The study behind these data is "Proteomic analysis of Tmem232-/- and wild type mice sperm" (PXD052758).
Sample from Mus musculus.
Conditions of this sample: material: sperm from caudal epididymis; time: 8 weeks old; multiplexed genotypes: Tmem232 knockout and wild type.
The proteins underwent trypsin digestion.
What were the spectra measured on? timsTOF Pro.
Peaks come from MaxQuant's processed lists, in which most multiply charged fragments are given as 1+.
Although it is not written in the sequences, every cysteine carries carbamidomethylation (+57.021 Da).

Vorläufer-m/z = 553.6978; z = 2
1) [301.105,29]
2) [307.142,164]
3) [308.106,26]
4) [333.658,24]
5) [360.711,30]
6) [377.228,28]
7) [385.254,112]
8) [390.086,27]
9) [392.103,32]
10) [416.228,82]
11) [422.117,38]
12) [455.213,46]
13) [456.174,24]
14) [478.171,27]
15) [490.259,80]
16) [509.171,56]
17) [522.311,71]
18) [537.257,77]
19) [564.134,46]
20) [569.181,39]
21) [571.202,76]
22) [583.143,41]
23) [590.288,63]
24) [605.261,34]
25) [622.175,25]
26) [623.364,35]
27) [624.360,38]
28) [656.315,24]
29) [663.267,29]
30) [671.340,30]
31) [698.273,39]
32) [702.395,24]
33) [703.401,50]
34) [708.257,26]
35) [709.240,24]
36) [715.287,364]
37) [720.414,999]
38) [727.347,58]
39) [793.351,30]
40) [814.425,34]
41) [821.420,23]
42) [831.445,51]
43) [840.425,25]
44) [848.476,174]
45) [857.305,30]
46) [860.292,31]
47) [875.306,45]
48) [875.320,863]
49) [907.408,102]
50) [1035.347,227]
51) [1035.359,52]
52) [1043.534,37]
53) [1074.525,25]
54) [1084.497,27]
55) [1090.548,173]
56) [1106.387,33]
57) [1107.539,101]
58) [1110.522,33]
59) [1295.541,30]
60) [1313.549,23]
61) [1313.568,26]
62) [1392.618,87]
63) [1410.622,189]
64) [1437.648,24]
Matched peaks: y2+ 307.14, y5+ 715.29, y6+ 875.32, y7+ 1035.35, b3+ 392.10, y6-H2O+ 857.31, y7-H2O++ 509.17, p+ 1106.39, int(CCT) 422.12, int(CCTF) 569.18
Top hit: ACCCTFCK
How sure: 0.95
Modifications: only the fixed ones
Chemical formula: C42H67N13O14S4
Error: -0.3 ppm
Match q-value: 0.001
Stretches of unproven order: C4-F6, C7-K8